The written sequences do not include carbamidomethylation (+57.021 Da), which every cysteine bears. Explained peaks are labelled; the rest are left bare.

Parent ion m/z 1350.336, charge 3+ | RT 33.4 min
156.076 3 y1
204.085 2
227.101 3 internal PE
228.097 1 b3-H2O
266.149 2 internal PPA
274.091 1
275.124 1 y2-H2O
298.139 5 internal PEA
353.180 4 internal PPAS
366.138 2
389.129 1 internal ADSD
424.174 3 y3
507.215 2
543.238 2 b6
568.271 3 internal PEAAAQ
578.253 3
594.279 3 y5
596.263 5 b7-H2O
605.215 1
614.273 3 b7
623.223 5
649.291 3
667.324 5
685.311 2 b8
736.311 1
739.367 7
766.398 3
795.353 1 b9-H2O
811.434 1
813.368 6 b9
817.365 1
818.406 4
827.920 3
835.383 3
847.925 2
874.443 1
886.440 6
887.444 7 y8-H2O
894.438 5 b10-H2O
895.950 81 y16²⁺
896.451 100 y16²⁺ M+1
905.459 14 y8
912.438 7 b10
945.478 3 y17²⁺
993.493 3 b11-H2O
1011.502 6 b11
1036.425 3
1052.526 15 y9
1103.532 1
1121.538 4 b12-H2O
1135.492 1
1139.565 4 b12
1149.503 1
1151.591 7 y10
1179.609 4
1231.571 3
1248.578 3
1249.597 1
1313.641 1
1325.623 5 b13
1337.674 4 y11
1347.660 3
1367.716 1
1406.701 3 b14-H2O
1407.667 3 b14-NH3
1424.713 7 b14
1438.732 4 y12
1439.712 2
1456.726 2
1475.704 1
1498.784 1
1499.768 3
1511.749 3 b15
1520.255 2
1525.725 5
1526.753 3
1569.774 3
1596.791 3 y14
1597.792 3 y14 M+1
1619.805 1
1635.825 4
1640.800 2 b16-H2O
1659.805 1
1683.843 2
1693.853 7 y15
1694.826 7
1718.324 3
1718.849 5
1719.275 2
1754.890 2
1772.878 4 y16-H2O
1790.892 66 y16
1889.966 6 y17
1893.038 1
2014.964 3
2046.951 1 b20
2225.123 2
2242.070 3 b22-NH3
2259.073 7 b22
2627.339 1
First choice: GSTPEAAAQVVQWVSFADSDIVPPASTWVFPTLGIMHH (99%)
Modified residues: none; Molecular formula: C186H274N46O54S; Calculated monoisotopic mass: 4047.9829 Da; Intensity explained: 76%; Bond coverage: 23 of 37; Taxon: Homo sapiens; Neutral mass: 4047.986 Da

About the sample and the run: Organism(s): Homo sapiens. Fragment ions were generated by HCD.